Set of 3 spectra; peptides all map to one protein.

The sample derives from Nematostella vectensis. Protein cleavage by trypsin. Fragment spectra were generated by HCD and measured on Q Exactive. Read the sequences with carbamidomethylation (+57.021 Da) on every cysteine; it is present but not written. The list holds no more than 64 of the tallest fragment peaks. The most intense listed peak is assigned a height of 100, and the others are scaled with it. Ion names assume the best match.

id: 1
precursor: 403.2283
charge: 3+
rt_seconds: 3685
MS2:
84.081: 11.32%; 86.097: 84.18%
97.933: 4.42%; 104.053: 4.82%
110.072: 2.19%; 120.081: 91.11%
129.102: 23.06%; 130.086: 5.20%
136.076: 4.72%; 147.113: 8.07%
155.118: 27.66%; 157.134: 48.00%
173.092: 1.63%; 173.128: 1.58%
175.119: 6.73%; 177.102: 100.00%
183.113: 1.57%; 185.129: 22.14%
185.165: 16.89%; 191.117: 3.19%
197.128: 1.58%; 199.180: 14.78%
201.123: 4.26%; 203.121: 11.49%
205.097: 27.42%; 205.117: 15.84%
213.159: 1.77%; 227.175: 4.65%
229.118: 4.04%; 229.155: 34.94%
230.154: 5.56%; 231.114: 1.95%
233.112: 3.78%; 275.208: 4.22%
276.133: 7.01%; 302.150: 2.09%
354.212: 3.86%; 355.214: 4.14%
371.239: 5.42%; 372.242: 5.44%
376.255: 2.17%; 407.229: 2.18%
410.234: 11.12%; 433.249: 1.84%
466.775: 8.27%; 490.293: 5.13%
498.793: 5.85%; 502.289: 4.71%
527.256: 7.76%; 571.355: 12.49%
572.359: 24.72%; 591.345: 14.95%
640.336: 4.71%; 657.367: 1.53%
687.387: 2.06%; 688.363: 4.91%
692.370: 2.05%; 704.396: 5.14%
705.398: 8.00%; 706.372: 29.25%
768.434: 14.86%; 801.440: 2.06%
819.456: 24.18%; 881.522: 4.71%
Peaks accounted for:
  147.113 y1
  275.208 y2
  376.255 y3
  490.293 y4
  591.345 y5
  706.372 y6
  819.456 y7
  410.234 y7^2
  466.775 y8^2
  502.289 y9^2
  205.097 b2
  276.133 b3
  129.102 y1-H2O
  130.086 y1-NH3
  688.363 y6-H2O
  801.440 y7-H2O
  177.102 a2
  157.134 AL-CO internal
  185.129 AL internal
  199.180 LL-CO internal
  201.123 LD-CO internal
  227.175 LL internal
  229.118 LD internal
  84.081 immonium K-NH3
  86.097 immonium L/I
  120.081 immonium F
Best hit: GFALLDTNTKK (very strong)

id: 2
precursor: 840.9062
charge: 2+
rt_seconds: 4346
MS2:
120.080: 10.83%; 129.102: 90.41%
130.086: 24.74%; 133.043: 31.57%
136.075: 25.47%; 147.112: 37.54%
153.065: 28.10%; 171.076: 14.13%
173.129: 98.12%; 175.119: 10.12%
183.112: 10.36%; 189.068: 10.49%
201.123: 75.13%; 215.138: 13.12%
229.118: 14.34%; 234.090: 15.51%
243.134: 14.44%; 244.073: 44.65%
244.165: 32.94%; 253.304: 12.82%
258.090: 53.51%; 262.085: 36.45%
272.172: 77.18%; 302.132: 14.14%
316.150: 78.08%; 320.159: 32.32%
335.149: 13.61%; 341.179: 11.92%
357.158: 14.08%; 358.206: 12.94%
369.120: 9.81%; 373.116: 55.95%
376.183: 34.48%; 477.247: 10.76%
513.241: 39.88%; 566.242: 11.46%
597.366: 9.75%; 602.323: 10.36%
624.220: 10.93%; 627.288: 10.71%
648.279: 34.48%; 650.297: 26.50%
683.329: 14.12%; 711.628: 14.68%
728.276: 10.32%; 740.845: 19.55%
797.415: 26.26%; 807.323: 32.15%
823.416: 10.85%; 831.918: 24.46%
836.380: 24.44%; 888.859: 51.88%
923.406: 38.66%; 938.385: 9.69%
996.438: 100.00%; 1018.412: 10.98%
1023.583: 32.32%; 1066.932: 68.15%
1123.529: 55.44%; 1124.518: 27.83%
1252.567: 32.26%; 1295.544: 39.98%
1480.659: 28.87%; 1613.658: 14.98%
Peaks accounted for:
  147.112 y1
  376.183 y4
  513.241 y5
  650.297 y6
  836.380 y7
  923.406 y8
  1123.529 y10
  1252.567 y11
  683.329 y12^2
  1480.659 y13
  740.845 y13^2
  201.123 b2
  316.150 b3
  129.102 y1-H2O
  130.086 y1-NH3
  302.132 y3-NH3
  183.112 b2-H2O
  627.288 b6-H2O
  173.129 a2
Best hit: SIDLESLSWHHGGDK (very strong)

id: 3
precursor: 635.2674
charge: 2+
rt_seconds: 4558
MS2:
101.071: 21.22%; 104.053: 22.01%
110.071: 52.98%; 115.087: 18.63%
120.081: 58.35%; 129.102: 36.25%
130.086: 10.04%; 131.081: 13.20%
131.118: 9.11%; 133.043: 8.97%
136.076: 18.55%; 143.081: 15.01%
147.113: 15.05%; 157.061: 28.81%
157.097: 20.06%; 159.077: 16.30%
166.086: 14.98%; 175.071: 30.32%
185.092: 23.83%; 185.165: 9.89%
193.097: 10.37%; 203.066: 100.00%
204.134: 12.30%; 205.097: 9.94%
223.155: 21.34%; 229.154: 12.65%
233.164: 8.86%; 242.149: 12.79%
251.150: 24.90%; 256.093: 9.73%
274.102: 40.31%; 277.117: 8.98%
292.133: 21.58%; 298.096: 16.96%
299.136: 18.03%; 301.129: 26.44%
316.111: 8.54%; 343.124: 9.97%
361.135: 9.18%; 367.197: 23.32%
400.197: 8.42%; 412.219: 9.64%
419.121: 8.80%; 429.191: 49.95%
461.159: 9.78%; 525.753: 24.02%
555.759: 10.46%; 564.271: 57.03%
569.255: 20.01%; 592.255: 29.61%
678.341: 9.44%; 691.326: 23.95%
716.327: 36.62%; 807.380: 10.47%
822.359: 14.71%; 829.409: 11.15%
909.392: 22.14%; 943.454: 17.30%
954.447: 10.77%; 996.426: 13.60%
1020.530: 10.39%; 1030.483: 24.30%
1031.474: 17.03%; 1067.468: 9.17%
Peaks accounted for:
  292.133 y2
  429.191 y3
  592.255 y4
  691.326 y5
  822.359 y6
  909.392 y7
  996.426 y8
  1067.468 y9
  203.066 b2
  274.102 b3
  361.135 b4
  256.093 b3-H2O
  343.124 b4-H2O
  175.071 a2
  400.197 VYH internal
  461.159 YHC internal
  104.053 immonium M
  110.071 immonium H
  133.043 immonium C(cam)
  136.076 immonium Y
Best hit: SDASSMVYHCL (very strong)

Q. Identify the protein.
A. Lethal giant larvae homologue 2 domain-containing protein (NEMVEDRAFT_v1g85009, A7RKR7).

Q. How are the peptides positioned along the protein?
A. SIDLESLSWHHGGDK (230-244), GFALLDTNTKK (608-618), SDASSMVYHCL (846-856).

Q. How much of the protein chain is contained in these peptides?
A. 37 out of 920 residues (4%).